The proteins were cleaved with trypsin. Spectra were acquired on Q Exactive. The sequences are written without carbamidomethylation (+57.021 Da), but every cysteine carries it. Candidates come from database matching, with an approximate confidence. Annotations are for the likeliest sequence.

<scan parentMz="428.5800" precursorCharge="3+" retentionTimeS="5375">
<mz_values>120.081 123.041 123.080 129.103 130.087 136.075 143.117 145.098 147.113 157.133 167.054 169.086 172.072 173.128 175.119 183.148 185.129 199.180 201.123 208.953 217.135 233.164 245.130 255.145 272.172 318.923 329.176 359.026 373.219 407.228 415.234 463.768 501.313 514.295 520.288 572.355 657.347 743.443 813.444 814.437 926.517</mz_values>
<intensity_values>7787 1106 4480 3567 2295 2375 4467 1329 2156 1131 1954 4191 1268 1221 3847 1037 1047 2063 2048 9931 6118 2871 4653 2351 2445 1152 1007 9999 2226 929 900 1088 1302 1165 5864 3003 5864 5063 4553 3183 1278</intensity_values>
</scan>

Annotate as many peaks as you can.
- 120.081: Imm-F
- 175.119: y1
- 183.148: a2
- 255.145: y2-NH3
- 272.172: y2
- 329.176: y5++
- 373.219: y3
- 407.228: y7++
- 415.234: int PFLG
- 463.768: y8++
- 520.288: y4
- 657.347: y5
- 813.444: y7
- 926.517: y8

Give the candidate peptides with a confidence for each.
1. LPFLGVHFTPR | near certain, 99%

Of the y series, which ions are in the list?
y1, y2, y3, y4, y5, y7 and y8.

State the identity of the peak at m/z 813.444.
The annotation at m/z 813.444 is y7, which stands for the last 7 residues (GVHFTPR), charge 1+.